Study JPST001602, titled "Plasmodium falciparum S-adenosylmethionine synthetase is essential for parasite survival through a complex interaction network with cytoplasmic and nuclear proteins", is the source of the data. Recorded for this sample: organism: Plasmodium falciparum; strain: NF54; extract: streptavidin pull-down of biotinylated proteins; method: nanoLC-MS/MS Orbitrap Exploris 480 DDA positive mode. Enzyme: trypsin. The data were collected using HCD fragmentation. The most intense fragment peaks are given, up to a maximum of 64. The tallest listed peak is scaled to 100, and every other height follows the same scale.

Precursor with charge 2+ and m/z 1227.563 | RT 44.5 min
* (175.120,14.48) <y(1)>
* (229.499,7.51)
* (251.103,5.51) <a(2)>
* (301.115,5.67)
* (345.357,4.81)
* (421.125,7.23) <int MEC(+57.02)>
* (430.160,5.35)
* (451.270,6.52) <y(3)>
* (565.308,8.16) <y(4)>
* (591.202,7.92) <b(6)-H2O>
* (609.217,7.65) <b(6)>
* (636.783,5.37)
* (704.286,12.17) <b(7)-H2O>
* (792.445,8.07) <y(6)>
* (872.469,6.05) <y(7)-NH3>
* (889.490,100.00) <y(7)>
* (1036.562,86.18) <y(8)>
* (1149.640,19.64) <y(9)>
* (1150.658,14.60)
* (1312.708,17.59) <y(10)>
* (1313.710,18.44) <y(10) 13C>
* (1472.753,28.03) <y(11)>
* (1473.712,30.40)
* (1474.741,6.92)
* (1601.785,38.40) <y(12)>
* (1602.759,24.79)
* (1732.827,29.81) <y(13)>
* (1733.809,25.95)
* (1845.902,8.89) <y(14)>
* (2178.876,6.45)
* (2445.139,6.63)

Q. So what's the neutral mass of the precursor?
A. Neutral mass: 2453.111 Da; formula: (m/z − 1.00728) × 2.

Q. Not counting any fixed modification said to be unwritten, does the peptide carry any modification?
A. Yes. On the peptide: carbamidomethylation on C10.

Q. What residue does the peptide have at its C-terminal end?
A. Arginine (R)

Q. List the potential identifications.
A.
1. DYDGGTLMEC(+57.02)YIFPNINYLR | 0.99

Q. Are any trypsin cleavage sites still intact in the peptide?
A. Missed sites: 0.

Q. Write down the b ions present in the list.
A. b6.